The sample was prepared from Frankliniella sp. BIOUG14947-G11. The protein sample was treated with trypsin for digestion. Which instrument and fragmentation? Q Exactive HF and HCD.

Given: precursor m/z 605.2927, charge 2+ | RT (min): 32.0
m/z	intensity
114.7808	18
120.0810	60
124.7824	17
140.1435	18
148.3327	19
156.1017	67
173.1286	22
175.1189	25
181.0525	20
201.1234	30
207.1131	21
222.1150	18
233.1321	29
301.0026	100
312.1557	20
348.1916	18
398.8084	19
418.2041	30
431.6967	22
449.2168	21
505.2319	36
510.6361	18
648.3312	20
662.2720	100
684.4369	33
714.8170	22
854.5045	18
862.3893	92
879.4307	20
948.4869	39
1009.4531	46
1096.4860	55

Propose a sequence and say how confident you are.
ISFK[Lactyl]EDGEGR
P(correct): 90%

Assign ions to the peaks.
175.1189: y1; 418.2041: y4; 662.2720: y6; 862.3893: y7; 431.6967: y7++; 1009.4531: y8; 505.2319: y8++; 1096.4860: y9; 201.1234: b2; 348.1916: b3; 173.1286: a2; 120.0810: imm(F)